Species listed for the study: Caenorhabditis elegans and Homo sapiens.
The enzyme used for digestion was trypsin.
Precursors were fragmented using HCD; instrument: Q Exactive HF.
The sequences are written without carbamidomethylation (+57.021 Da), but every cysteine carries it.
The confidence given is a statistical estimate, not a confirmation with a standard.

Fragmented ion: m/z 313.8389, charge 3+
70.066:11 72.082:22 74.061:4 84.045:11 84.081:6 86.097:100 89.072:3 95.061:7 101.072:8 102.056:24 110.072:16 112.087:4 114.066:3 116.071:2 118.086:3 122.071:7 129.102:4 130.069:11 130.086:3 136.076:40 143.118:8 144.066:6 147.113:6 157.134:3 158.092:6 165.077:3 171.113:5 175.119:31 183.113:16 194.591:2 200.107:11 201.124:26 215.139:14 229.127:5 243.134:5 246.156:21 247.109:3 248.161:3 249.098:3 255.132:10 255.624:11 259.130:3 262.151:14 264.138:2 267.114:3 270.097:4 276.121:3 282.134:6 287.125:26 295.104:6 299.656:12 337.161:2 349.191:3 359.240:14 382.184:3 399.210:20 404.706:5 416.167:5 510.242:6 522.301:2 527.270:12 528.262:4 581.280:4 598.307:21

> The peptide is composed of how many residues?
It contains 8 residues.

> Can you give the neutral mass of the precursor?
938.495 Da = 3 × (m/z − 1.00728).

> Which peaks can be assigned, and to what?
y1 175.119
y2 262.151
y3 399.210
y3^2 200.107
y4 527.270
y4^2 264.138
y5 598.307
y5^2 299.656
y6^2 349.191
b2 243.134
y1-NH3 158.092
y3-NH3 382.184
y4-NH3 510.242
y4-H2O^2 255.132
y4-NH3^2 255.624
y5-NH3 581.280
y7-H2O^2 404.706
a2 215.139
int. VA-CO 143.118
int. VA 171.113
int. AQH 337.161
V immonium 72.082
E-H2O immonium 84.045
L/I immonium 86.097
Q immonium 101.072
E immonium 102.056
H immonium 110.072
R-NH3 immonium 112.087

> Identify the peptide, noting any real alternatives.
LEVAQHSR
ID confidence: 0.99